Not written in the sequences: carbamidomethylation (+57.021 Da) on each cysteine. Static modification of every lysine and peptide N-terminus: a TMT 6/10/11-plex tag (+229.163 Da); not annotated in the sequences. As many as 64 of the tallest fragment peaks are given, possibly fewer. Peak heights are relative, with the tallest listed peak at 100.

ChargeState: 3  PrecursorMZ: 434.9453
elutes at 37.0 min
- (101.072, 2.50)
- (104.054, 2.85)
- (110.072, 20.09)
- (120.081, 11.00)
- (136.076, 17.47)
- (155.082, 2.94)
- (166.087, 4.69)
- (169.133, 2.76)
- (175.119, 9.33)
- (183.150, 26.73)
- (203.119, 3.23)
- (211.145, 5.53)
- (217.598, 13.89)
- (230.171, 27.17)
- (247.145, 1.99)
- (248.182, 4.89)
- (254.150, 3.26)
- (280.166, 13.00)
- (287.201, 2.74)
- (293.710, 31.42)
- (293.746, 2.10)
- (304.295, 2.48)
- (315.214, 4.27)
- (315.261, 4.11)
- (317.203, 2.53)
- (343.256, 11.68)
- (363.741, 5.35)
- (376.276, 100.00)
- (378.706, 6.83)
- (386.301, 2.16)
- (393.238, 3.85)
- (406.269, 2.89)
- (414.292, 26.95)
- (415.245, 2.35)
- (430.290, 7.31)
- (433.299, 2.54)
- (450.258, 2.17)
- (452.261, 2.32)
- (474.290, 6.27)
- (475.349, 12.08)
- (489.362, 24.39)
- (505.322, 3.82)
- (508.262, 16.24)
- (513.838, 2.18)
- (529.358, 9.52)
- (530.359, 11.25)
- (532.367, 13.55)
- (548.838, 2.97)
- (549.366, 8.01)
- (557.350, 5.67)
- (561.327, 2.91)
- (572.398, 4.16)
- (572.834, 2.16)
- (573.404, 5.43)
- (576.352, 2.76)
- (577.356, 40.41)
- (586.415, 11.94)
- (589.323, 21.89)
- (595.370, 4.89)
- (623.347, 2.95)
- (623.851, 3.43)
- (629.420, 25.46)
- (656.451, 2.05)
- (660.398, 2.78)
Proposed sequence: IAYPPGVK (confidence 0.99)
Backbone bonds with an ion: 7 of 7 | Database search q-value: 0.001 | Protein's organism: Rattus norvegicus | Neutral mass: 1301.814 Da
What each peak is:
136.08 → Imm-Y
155.08 → internal PG
230.17 → whole tag
254.15 → internal PGV
315.21 → y(4)++
315.26 → a(1)
343.26 → b(1)
363.74 → y(5)++
376.28 → y(1)
386.30 → a(2)
414.29 → b(2)
475.35 → y(2)
532.37 → y(3)
549.37 → a(3)
577.36 → b(3)
629.42 → y(4)

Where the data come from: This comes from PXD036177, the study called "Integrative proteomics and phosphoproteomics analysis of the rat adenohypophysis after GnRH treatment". Sample source (organism): Rattus norvegicus. Sample details: material: adenohypophysis; multiplexed conditions: negative control and GnRH (gonadorelin) treated. The proteins were cleaved with trypsin. Data were collected with HCD fragmentation on Q Exactive HF.